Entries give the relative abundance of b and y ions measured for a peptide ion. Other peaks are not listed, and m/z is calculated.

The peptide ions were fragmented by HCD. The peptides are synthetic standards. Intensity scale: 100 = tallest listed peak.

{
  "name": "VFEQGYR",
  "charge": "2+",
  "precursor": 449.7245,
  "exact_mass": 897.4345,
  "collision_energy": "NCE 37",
  "mz_array": [175.119,247.144,338.182,376.187,395.204,523.262,652.305,799.373],
  "intensity_array": [30,15,5,1,28,63,100,61],
  "assignment": ["y1","b2","y2","b3","y3","y4","y5","y6"]
}

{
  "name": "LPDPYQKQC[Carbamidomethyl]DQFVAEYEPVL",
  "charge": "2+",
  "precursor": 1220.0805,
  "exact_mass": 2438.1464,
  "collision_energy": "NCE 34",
  "mz_array": [231.170,326.171,328.223,457.266,586.287,623.282,714.346,760.846,842.441,910.420,1245.557,1520.684,1619.752],
  "intensity_array": [32,33,100,6,9,10,21,11,17,10,13,13,9],
  "assignment": ["y2","b3","y3","y4","b5","b10²⁺","b6","b12²⁺","b7","b15²⁺","b10","b12","b13"]
}

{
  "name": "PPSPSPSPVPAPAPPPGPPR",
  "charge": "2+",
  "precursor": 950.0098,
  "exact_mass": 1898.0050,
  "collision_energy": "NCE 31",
  "mz_array": [195.113,282.145,369.224,379.198,466.230,523.299,527.296,620.352,650.314,717.399,717.404,760.915,788.441,809.441,846.436,852.957,885.494,901.483,956.531,1014.525,1053.584,1152.652,1182.615,1249.705,1279.668,1336.737,1433.790,1520.822,1530.795,1617.875,1704.907],
  "intensity_array": [9,29,7,2,22,6,9,8,13,57,57,3,2,28,19,21,33,42,3,8,100,3,22,44,3,9,43,8,3,34,13],
  "assignment": ["b2","b3","y3","b4","b5","y5","y11²⁺","y6","b7","y15²⁺","y7","y16²⁺","y8","y17²⁺","b9","y18²⁺","y9","y19²⁺","y10","b11","y11","y12","b13","y13","b14","y14","y15","y16","b17","y17","y18"]
}

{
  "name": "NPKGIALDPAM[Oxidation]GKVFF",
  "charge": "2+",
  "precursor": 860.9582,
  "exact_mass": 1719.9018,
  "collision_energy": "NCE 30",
  "mz_array": [166.086,212.103,313.155,340.198,397.219,405.229,412.223,453.756,489.274,510.303,540.318,562.792,581.341,591.303,597.340,655.350,694.425,704.884,744.375,755.410,778.419,803.937,809.452,815.412,906.504,912.465,977.541,1027.492,1124.577,1140.576,1181.598,1211.613,1309.693,1324.697,1381.718,1509.813],
  "intensity_array": [3,18,17,36,41,1,3,4,8,50,7,5,31,3,18,19,35,56,11,27,25,22,100,3,5,86,16,13,13,10,6,20,2,5,23,3],
  "assignment": ["y1","b2","y2","b3","b4","b8²⁺","y3","b9²⁺","b10²⁺","b5","y4","b11²⁺","b6","b12²⁺","y5","b13²⁺","b7","b14²⁺","y6","y14²⁺","b15²⁺","y15²⁺","b8","y7","b9","y8","b10","y9","b11","y10","b12","y11","b13","y12","y13","y14"]
}

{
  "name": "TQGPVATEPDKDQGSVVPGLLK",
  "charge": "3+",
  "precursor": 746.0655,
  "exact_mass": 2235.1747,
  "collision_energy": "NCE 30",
  "mz_array": [147.113,230.114,260.197,264.181,287.135,373.281,384.188,430.302,483.256,527.355,554.293,620.296,620.867,626.424,655.341,678.380,684.326,725.492,726.906,784.384,791.428,805.886,812.524,841.952,855.421,869.545,877.470,927.004,975.531,997.604,1004.042,1112.631,1240.726,1452.806,1581.848,1682.896],
  "intensity_array": [9,85,14,1,24,3,1,3,5,100,4,2,6,16,1,1,1,5,47,3,6,1,4,26,1,15,34,7,19,5,69,5,1,10,1,1],
  "assignment": ["y1","b2","y2","y5²⁺","b3","y3","b4","y4","b5","y5","b6","b12²⁺","y12²⁺","y6","b7","y13²⁺","b13²⁺","y7","y14²⁺","b8","y15²⁺","b16²⁺","y8","y16²⁺","b17²⁺","y9","y17²⁺","y18²⁺","y19²⁺","y10","y20²⁺","y11","y12","y14","y15","y16"]
}

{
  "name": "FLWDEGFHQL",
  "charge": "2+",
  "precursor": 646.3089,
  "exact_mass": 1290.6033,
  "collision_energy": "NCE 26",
  "mz_array": [132.102,260.160,261.160,397.219,447.239,516.233,516.732,544.288,562.266,572.775,580.762,601.309,691.309,730.352,748.330,845.379,895.398,1031.458,1032.457,1144.542],
  "intensity_array": [1,2,32,12,4,16,6,3,4,4,1,15,1,19,1,40,1,100,36,6],
  "assignment": ["y1","y2","b2","y3","b3","y8²⁺","b8²⁺","y4","b4","y9²⁺","b9²⁺","y5","b5","y6","b6","y7","b7","y8","b8","y9"]
}

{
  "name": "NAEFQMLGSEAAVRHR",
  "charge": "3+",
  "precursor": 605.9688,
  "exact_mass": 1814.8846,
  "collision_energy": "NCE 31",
  "mz_array": [175.119,186.087,312.178,315.130,319.696,355.214,419.736,462.198,463.252,468.279,491.762,548.305,590.257,613.825,638.385,677.854,709.422,721.297,751.388,815.910,851.428,982.518,1095.602],
  "intensity_array": [18,44,4,32,1,4,1,3,3,1,38,38,1,62,1,58,2,1,100,71,6,1,1],
  "assignment": ["y1","b2","y2","b3","y5²⁺","y6²⁺","y7²⁺","b4","y8²⁺","y3","y9²⁺","y10²⁺","b5","y11²⁺","y5","y12²⁺","y6","b6","y13²⁺","y14²⁺","y15²⁺","y9","y10"]
}

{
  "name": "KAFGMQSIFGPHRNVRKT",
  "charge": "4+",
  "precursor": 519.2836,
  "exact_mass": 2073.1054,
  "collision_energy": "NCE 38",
  "mz_array": [120.066,200.139,248.160,332.168,336.533,347.208,355.541,404.229,404.563,455.770,504.297,513.955,532.807,535.270,606.341,617.373,662.883,706.399,750.360,770.429],
  "intensity_array": [18,4,3,2,2,5,2,19,3,4,11,5,38,22,100,3,19,34,13,8],
  "assignment": ["y1","b2","y2","b6²⁺","y8³⁺","b3","y9³⁺","b4","y10³⁺","y7²⁺","y8²⁺","y13³⁺","y9²⁺","b5","y10²⁺","y5","y11²⁺","y12²⁺","b7","y13²⁺"]
}

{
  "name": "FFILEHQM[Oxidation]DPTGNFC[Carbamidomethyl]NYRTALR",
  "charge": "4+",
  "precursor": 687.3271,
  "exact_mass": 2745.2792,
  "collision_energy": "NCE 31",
  "mz_array": [175.119,295.144,408.228,460.288,523.925,527.267,589.271,600.801,657.822,686.333,699.651,736.857,742.665,780.360,785.383,787.414,818.055,842.897,867.078,915.472,916.414,980.444,1048.973],
  "intensity_array": [10,47,7,2,5,3,2,4,3,20,28,13,8,34,100,4,60,14,17,2,13,14,3],
  "assignment": ["y1","b2","b3","y4","y13³⁺","y8²⁺","b9²⁺","y9²⁺","y10²⁺","y11²⁺","y17³⁺","y12²⁺","y18³⁺","y19³⁺","y13²⁺","b6","y20³⁺","y14²⁺","y21³⁺","b7","y15²⁺","y16²⁺","y17²⁺"]
}

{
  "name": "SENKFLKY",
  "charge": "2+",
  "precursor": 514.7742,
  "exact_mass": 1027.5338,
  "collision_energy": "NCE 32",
  "mz_array": [182.081,217.082,310.176,331.125,349.715,406.737,423.260,424.237,459.220,471.258,570.329,606.288,698.424,719.372,812.466,847.467,941.509],
  "intensity_array": [100,83,79,14,2,29,15,7,32,8,26,69,19,96,54,12,4],
  "assignment": ["y1","b2","y2","b3","y5²⁺","y6²⁺","y3","b7²⁺","b4","y7²⁺","y4","b5","y5","b6","y6","b7","y7"]
}

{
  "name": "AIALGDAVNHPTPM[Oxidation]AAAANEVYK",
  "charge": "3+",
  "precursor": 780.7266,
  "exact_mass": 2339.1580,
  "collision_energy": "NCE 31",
  "mz_array": [147.113,185.128,256.166,310.176,369.250,409.245,538.287,590.787,652.330,723.367,758.367,794.404,815.388,864.922,865.441,900.441,936.479,957.954,986.465,1043.007,1078.526,1180.567,1378.667],
  "intensity_array": [18,99,100,29,4,8,4,16,5,12,9,13,9,11,14,20,9,13,59,19,24,12,26],
  "assignment": ["y1","b2","b3","y2","b4","y3","y4","y11²⁺","y5","y6","y14²⁺","y7","y15²⁺","y16²⁺","y8","y17²⁺","y9","y18²⁺","y19²⁺","y20²⁺","y21²⁺","y11","y13"]
}

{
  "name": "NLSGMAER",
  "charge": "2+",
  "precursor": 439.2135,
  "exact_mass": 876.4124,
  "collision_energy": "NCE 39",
  "mz_array": [175.119,228.134,304.162,315.166,375.199,506.239,563.261,650.293,763.377],
  "intensity_array": [75,13,12,4,15,8,67,100,8],
  "assignment": ["y1","b2","y2","b3","y3","y4","y5","y6","y7"]
}